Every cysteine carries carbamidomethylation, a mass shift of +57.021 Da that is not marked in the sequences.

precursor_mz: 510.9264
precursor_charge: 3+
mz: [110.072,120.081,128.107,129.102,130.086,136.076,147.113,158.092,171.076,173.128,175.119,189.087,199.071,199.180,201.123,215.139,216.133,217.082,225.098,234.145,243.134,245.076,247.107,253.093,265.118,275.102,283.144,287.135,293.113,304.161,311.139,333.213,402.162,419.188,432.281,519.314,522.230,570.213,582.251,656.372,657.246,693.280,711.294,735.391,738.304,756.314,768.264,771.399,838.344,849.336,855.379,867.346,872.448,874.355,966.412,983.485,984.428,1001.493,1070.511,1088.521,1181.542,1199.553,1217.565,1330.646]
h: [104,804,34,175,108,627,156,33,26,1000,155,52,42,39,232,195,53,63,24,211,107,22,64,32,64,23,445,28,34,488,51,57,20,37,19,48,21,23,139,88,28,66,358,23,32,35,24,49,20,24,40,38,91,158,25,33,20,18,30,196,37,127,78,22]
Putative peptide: SLIESETDHSVVSK, 0.99
Modifications: none; Mass error: +0.0 ppm; Explained intensity: 39%; Bonds covered: 12 of 13; Order not shown by the fragments: S1-L2
What each peak is: immonium H (110.072), y1-H2O (129.102), y1-NH3 (130.086), y1 (147.113), a2 (173.128), b2 (201.123), y2-H2O (216.133), y2 (234.145), y3 (333.213), y4 (432.281), y5 (519.314), y6 (656.372), y7 (771.399), y8 (872.448), y9-H2O (983.485), y9 (1001.493), y10-H2O (1070.511), y10 (1088.521), y11-H2O (1199.553), y11 (1217.565), y12 (1330.646)

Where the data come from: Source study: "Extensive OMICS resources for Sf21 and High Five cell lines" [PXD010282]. Species in the dataset: Spodoptera frugiperda and Trichoplusia ni. The sample: strain: Sf21; material: cells; extract: tryptic peptides, high pH reversed-phase prefractionated; method: MaxQuant Andromeda peak list, HCD FTMS. Digested with trypsin. Fragment m/z values are singly charged equivalents where a charge could be assigned, and as recorded otherwise.